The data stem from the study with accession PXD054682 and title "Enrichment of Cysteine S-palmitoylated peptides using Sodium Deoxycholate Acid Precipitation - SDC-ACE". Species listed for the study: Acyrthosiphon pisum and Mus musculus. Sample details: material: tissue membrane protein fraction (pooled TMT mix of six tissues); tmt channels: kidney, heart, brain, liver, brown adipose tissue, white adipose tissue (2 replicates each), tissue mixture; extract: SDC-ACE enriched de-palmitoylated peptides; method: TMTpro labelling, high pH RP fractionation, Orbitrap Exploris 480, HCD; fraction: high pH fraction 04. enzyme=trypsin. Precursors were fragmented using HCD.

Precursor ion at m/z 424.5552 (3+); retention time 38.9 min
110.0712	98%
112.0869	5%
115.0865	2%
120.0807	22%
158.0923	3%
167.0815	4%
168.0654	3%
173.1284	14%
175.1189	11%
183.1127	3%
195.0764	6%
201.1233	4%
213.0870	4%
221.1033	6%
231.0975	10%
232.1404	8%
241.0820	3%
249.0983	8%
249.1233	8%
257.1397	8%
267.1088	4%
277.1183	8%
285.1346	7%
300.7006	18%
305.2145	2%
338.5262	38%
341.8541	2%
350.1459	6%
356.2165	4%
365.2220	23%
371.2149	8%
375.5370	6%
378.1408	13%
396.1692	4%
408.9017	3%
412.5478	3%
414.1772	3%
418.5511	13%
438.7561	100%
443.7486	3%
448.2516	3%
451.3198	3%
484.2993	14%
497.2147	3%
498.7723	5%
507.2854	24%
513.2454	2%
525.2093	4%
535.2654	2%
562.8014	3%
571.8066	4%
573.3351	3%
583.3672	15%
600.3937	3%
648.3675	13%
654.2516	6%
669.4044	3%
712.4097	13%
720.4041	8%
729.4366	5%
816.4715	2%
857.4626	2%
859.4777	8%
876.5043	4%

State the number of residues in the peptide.
10 amino acid residues.

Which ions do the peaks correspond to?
{"y_1 +R": 175.1189, "y_2 +G": 232.1404, "y_5 +VLR": 600.3937, "y_5 2+": 300.7006, "y_6 +E": 729.4366, "y_6 2+": 365.2220, "y_7 +F": 876.5043, "y_7 2+": 438.7561, "y_8 2+ +H": 507.2854, "y_8 3+": 338.5262, "y_9 2+ +E": 571.8066, "y_1-NH3": 158.0923, "y_3-NH3": 371.2149, "y_4-NH3": 484.2993, "y_5-NH3": 583.3672, "y_6-NH3": 712.4097, "y_6-H2O 2+": 356.2165, "y_7-NH3": 859.4777, "y_8-NH3 2+": 498.7723, "y_9-H2O 2+": 562.8014, "b_2-H2O": 241.0820, "b_3-H2O": 378.1408, "b_4-H2O": 525.2093, "b_5-H2O": 654.2516, "a_2": 231.0975, "precursor-H2O 3+": 418.5511, "internal EH-H2O": 249.0983, "internal FE-CO": 249.1233, "internal HF-CO": 257.1397, "internal EH": 267.1088, "internal FE": 277.1183, "internal HF": 285.1346, "internal EHF-H2O": 396.1692, "internal EHF": 414.1772, "internal HFEV": 513.2454, "imm. H": 110.0712, "imm. R-NH3": 112.0869, "imm. F": 120.0807}

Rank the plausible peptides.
{"EEHFEVLRGR": "confident, 99%"}